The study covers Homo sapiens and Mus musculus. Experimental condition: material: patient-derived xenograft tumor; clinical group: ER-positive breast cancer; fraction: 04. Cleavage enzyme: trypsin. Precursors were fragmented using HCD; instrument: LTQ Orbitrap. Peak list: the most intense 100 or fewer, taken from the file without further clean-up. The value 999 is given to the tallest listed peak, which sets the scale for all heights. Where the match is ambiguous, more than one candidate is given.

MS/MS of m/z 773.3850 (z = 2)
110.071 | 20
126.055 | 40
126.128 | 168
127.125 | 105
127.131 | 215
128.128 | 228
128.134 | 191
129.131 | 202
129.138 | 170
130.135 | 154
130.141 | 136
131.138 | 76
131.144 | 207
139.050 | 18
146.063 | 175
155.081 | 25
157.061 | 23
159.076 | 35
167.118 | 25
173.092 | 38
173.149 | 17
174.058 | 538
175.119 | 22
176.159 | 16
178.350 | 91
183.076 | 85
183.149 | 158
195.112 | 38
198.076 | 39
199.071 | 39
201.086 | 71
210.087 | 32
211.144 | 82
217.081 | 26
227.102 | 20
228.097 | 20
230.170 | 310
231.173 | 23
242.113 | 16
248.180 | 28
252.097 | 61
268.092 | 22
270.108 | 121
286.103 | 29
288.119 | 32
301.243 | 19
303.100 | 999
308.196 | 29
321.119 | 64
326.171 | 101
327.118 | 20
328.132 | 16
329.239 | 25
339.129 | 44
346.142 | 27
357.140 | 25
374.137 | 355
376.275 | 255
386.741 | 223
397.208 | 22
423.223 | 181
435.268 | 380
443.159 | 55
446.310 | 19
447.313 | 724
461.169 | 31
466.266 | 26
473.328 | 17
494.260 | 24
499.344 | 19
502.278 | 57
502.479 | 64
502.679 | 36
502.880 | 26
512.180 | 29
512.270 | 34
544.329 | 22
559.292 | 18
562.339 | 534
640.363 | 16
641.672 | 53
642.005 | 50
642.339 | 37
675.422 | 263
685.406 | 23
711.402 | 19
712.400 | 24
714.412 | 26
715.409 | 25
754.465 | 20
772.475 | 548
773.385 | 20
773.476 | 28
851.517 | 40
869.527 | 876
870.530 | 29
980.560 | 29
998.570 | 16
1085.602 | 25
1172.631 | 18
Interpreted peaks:
mz,ion
126.13,reporter
127.13,reporter
127.13,reporter
128.13,reporter
128.13,reporter
129.13,reporter
129.14,reporter
130.14,reporter
130.14,reporter
131.14,reporter
131.14,reporter
146.06,a1
159.08,internal AS
167.12,internal PP-28
173.09,internal EA-28
174.06,b1
183.08,internal EA-18
183.15,internal PL-28
195.11,internal PP
199.07,internal SE-18
201.09,internal EA
211.14,internal PL
217.08,internal SE
227.10,internal EP
230.17,cleaved tag
231.17,cleaved tag 13C
270.11,internal EAS-18
288.12,internal EAS
303.10,b2
308.20,internal PPL
326.17,internal PLD
346.14,a3
374.14,b3
376.28,y1
397.21,internal PLDA
423.22,internal PPLD
435.27,y6^2
443.16,b4-18
447.31,y2
461.17,b4
494.26,internal PPLDA
544.33,y3-18
562.34,y3
675.42,y4
754.47,y5-18
773.39,prec^2
851.52,y6-18
869.53,y6
870.53,y6 13C
980.56,y7-18
998.57,y7
1085.60,y8
1172.63,y9
Likeliest peptide: (ac)-MEASSEPPLDAK(tmt)
Reliability: secure
Close rivals: none close
PTMs: acetylation on the N-terminus and a TMT 6/10/11-plex tag on K12
Elemental formula: C63[13C]4H109N14[15N]O24S
Calculated monoisotopic mass: 1544.7595 Da
Explained intensity: 80%
Protein: COMM domain-containing protein 6 (COMMD6, Q7Z4G1)
Organism: Homo sapiens
Measured neutral mass: 1544.755 Da